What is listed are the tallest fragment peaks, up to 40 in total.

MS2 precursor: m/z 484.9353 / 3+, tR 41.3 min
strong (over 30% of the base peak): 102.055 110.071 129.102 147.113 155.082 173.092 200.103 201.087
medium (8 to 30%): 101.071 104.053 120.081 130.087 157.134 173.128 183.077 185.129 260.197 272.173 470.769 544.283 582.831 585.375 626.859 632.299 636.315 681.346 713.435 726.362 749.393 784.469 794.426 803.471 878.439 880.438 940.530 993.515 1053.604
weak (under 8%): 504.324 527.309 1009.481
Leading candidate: AEAQLHGEIMLIK
Certainty: 0.99
Cleavages seen: 7 of 12; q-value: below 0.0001; Source protein: Large ribosomal subunit protein bL17m (MRPL8, P22353); Protein's organism: Saccharomyces cerevisiae; Order not shown by the fragments: A1-E2, A3-Q4, G7-I9, M10-L11
Annotated peaks: y1+ at 147.113; y2+ at 260.197; y4+ at 504.324; y7+ at 803.471; y8+ at 940.530; y8++ at 470.769; y9++ at 527.309; y11++ at 626.859; b2+ at 201.087; y1-H2O+ at 129.102; y1-NH3+ at 130.087; y10-NH3++ at 582.831; b2-H2O+ at 183.077; a2+ at 173.092; int. AQ at 200.103; imm. Q at 101.071; imm. E at 102.055; imm. M at 104.053; imm. H at 110.071

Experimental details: Organism(s): Saccharomyces cerevisiae. Sample details: material: mitochondria; genotype: wild type; method: Orbitrap Exploris 480, DDA positive mode. The digest was prepared with trypsin. For these spectra the fragmentation method was HCD.